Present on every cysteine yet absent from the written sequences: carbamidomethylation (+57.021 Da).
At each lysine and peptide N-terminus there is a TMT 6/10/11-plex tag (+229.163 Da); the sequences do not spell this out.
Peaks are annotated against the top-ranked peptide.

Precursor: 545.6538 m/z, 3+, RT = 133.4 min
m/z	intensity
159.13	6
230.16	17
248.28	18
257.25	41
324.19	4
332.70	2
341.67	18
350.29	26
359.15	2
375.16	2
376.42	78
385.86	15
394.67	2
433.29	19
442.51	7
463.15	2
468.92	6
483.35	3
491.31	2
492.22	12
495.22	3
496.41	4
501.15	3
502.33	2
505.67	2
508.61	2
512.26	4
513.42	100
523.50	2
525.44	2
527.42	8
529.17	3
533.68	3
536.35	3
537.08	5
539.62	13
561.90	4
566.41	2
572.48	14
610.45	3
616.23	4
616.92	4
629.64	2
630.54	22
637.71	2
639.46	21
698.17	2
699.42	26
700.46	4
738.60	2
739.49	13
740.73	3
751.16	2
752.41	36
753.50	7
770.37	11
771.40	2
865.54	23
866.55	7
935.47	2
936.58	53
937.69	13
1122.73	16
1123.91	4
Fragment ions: y(1)+ at 376.42 | y(2)+ at 513.42 | y(2)++ at 257.25 | y(3)+ at 699.42 | y(3)++ at 350.29 | y(4)+ at 770.37 | y(4)++ at 385.86 | y(5)++ at 442.51 | y(7)++ at 572.48 | b(2)+ at 492.22 | b(3)+ at 639.46 | b(4)+ at 752.41 | b(5)+ at 865.54 | b(5)++ at 433.29 | b(6)+ at 936.58 | b(6)++ at 468.92 | b(7)+ at 1122.73 | b(7)++ at 561.90 | b(8)++ at 630.54 | y(2)-NH3+ at 496.41 | immonium W at 159.13 | y(3)+ isotope at 700.46 | y(4)+ isotope at 771.40 | b(6)+ isotope at 937.69 | b(7)+ isotope at 1123.91
Best candidate: FDFLLAWHK - almost certain, 99%
Elemental formula: C76[13C]8H121N15[15N]2O16; Theoretical neutral mass: 1633.9386 Da; Mass error: +0.6 ppm; Matched intensity: 76%; Cleavages seen: 7 of 8

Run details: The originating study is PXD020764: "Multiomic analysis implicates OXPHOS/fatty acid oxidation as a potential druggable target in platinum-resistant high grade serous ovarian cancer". The sample originates from Homo sapiens. Recorded for this sample: material: cells; health: high grade serous ovarian cancer; extract: acetyl-lysine peptide enrichment (acetylome); multiplexed conditions: cell line pairs (platinum-sensitive and resistant), carboplatin 8 h, 24 h or vehicle, plus bridge channel. The protease used was trypsin. Which instrument and fragmentation? Orbitrap Fusion and CID. MS2 resolution: low (0.5 m/z tolerance).